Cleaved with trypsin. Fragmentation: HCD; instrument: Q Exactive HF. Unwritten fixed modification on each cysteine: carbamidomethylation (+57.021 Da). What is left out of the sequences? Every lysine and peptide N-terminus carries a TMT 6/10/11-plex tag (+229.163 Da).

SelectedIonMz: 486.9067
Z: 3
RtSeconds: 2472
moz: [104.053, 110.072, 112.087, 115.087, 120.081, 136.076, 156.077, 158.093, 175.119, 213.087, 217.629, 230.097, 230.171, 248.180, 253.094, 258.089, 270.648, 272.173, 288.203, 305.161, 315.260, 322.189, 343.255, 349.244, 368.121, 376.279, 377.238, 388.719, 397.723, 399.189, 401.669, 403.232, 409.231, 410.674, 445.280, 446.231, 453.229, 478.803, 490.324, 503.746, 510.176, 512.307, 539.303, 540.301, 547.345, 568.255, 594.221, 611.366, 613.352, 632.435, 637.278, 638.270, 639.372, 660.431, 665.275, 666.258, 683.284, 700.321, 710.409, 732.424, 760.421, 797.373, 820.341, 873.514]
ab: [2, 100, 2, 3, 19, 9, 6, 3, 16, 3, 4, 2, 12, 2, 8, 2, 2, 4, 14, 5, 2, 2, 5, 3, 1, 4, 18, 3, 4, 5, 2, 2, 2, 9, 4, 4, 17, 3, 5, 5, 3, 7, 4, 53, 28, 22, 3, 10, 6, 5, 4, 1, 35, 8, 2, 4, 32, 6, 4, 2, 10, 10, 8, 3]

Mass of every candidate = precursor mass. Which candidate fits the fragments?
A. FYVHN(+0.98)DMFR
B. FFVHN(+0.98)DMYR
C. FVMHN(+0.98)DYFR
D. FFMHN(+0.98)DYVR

The answer is A, FYVHN(+0.98)DMFR. Per candidate, the matched b and y ions number 13 for A, 3 for B, 3 for C and 2 for D.

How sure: very high
Peak identities:
104.053 immonium M
110.072 immonium H
112.087 immonium R-NH3
120.081 immonium F
136.076 immonium Y
158.093 y1-NH3
175.119 y1
230.171 tag ion
253.094 HN(+0.98) internal
305.161 y2-NH3
322.189 y2
349.244 a1
368.121 HN(+0.98)D internal
377.238 b1
388.719 b4²⁺
401.669 y6-H2O²⁺
410.674 y6²⁺
446.231 b5²⁺
453.229 y3
503.746 b6²⁺
512.307 a2
540.301 b2
568.255 y4
639.372 b3
665.275 y5-H2O
666.258 y5-NH3
683.284 y5
820.341 y6